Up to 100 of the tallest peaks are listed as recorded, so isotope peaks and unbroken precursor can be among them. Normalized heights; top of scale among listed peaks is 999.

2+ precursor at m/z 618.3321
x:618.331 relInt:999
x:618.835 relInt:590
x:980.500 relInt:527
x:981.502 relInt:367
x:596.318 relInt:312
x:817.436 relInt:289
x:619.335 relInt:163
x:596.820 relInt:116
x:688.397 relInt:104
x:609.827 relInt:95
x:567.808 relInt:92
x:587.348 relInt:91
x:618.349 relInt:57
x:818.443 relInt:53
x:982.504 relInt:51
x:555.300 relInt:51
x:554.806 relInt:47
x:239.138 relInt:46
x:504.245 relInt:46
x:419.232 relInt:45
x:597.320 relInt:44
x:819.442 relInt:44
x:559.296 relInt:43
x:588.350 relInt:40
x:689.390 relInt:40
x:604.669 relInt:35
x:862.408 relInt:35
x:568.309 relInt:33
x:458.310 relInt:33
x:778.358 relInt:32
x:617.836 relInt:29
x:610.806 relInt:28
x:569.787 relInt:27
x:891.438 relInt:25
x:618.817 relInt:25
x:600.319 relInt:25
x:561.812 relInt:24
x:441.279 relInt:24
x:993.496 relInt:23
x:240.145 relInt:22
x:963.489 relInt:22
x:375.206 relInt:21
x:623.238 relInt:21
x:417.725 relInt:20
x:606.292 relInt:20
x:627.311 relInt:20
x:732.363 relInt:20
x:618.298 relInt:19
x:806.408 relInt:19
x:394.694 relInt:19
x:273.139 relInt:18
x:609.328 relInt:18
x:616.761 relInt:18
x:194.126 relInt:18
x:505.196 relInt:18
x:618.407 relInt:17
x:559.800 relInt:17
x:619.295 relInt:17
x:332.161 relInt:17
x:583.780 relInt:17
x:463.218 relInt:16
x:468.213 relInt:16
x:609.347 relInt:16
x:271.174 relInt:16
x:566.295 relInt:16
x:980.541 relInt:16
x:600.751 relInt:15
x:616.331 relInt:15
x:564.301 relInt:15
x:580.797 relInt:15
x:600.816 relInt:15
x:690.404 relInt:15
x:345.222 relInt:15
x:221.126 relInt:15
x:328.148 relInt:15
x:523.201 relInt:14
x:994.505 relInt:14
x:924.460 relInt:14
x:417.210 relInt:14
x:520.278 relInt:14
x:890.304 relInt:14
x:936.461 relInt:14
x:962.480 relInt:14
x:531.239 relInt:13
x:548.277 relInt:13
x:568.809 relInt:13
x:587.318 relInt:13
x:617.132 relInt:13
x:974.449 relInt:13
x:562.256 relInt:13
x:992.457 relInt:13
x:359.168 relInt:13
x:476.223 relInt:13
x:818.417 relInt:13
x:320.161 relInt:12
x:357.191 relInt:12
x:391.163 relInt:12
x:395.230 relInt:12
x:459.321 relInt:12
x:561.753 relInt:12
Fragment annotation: 345.222 y3 +GLR; 458.310 y4 +L; 587.348 y5 +E; 688.397 y6 +T; 817.436 y7 +E; 980.500 y8 +Y; 554.806 y9++ +K; 419.232 b3 +(+26.02)-TKY; 548.277 b4 +E; 778.358 b6 +TE; 891.438 b7 +L; 271.174 y2-NH3; 441.279 y4-NH3; 962.480 y8-H2O; 963.489 y8-NH3; 239.138 b2-NH3; 531.239 b4-NH3; 520.278 a4; 609.328 precursor-H2O++; 609.827 precursor-NH3++; 618.331 precursor++; 523.201 YETE internal; 588.350 y5 13C; 818.443 y7 13C; 819.442 y7 13C2; 981.502 y8 13C; 982.504 y8 13C2
Best hit: (+26.02)-TKYETELGLR (0.85)
Modifications: an acetaldehyde adduct on the N-terminus
Explained intensity: 53%
Cleavages seen: 7 of 9
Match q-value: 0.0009
Neutral mass: 1234.650 Da

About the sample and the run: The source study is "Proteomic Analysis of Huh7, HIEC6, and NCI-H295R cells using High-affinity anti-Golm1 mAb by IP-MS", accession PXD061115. Species: Homo sapiens. The digest was prepared with trypsin. The instrument in this experiment was Bruker Daltonics timsTOF series.